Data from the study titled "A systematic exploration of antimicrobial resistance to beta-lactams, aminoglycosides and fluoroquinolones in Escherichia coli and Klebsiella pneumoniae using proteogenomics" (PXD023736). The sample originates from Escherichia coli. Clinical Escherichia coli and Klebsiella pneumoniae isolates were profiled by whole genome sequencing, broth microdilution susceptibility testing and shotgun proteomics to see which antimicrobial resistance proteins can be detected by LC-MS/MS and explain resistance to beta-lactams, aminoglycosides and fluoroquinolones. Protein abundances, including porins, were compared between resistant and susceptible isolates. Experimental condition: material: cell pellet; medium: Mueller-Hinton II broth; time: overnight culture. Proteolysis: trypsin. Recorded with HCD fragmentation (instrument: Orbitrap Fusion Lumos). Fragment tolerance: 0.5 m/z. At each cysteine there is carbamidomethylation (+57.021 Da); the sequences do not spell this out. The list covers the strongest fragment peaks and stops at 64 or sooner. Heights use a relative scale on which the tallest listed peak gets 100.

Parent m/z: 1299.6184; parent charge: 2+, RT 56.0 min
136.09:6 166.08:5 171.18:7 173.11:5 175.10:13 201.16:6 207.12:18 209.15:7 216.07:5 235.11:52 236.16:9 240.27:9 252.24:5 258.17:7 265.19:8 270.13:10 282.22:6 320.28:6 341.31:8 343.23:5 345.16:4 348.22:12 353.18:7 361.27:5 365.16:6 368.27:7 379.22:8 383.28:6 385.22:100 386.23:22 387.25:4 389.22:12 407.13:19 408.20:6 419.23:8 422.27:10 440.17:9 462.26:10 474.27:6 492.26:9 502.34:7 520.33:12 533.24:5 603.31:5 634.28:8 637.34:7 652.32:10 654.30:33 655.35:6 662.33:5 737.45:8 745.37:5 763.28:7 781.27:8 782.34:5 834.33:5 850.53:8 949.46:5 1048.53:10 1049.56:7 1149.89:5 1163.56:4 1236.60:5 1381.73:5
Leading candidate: ATPHINAEM[+15.9949]GDFADVVLM[+15.9949]PGDPLR
Certainty: 90%
Molecular formula: C112H176N30O37S2
Calculated mass: 2597.2254 Da
Species: Escherichia coli
Precursor neutral mass: 2597.222 Da
Order taken from the database: A1-T2, A7-E8, M9-G10, D11-M18, P19-D21, P22-L23
Ion assignments: 173.11 -> b2 | 175.10 -> y1 | 252.24 -> b3-H2O | 270.13 -> b3 | 368.27 -> y3-NH3 | 379.22 -> a4 | 385.22 -> y3 | 386.23 -> y3 M+1 | 389.22 -> b4-H2O | 407.13 -> b4 | 408.20 -> b4 M+1 | 492.26 -> a5 | 502.34 -> b5-H2O | 520.33 -> b5 | 634.28 -> b6 | 637.34 -> y6-NH3 | 654.30 -> y6 | 655.35 -> y6 M+1 | 781.27 -> y14 2+ | 834.33 -> b8